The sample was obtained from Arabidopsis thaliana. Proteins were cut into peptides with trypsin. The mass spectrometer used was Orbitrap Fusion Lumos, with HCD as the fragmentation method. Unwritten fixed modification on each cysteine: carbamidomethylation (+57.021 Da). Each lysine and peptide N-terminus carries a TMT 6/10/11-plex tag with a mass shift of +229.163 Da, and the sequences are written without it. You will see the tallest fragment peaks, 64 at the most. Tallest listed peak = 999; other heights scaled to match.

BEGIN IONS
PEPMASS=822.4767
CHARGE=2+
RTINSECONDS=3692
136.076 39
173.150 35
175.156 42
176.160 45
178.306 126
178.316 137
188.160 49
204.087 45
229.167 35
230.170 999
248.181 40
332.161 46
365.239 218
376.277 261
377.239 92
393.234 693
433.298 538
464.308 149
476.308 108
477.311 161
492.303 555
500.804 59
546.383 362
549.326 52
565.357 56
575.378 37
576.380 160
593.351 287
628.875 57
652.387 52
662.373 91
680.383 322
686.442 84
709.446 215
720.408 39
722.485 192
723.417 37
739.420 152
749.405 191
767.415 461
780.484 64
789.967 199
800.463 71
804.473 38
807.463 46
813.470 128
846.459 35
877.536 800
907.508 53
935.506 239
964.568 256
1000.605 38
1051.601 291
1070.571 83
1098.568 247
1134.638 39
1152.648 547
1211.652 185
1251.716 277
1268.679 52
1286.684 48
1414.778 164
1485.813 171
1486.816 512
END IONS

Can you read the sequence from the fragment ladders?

With a charge of 2+, the precursor at m/z 822.4767 amounts to 1642.939 Da as a neutral molecule.

The y-ion series, read from the C-terminus, with a start of 19.018 (water plus a proton):
y1 376.277: +357.259 = K(+229.16)
y2 433.298: +57.021 = G
y3 546.383: +113.085 = L/I
y4 709.446: +163.063 = Y
y5 780.484: +71.038 = A
y6 877.536: +97.052 = P
y7 964.568: +87.032 = S
y8 1051.601: +87.033 = S
y9 1152.648: +101.047 = T
y10 1251.716: +99.068 = V
Gap from the last y ion to MH+: 392.23 = Y with the terminal +229.16

For the b series, read from the N-terminus and start from a proton (1.007):
b1 393.234: +392.227 = Y with the terminal +229.16
b2 492.303: +99.069 = V
b3 593.351: +101.048 = T
b4 680.383: +87.032 = S
b5 767.415: +87.032 = S
b7 935.506: +168.091 = possibly A + P (order not shown)
b8 1098.568: +163.062 = Y
b9 1211.652: +113.084 = L/I
b10 1268.679: +57.027 = G
MH+ less water exceeds the last b ion by 357.26, corresponding to K(+229.16)

Calculated mass 1642.934 Da; matched peptide YVTSSPAYLGK. The mass differences alone cannot distinguish L from I.

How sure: confident, 99%
Peak labels: y1 +K at 376.277; y2 +G at 433.298; y3 +L at 546.383; y4 +Y at 709.446; y5 +A at 780.484; y6 +P at 877.536; y7 +S at 964.568; y8 +S at 1051.601; y9 +T at 1152.648; y10 +V at 1251.716; b1 +Y at 393.234; b2 +V at 492.303; b3 +T at 593.351; b4 +S at 680.383; b5 +S at 767.415; b7 +PA at 935.506; b8 +Y at 1098.568; b9 +L at 1211.652; b10 +G at 1268.679; y9-H2O at 1134.638; b4-H2O at 662.373; b5-H2O at 749.405; b6-H2O at 846.459; a1 at 365.239; a2 at 464.308; a3 at 565.357; a4 at 652.387; a5 at 739.420; a7 at 907.508; a8 at 1070.571; precursor-H2O 2+ at 813.470; int PAY at 332.161; imm(Y) at 136.076; tag ion at 230.170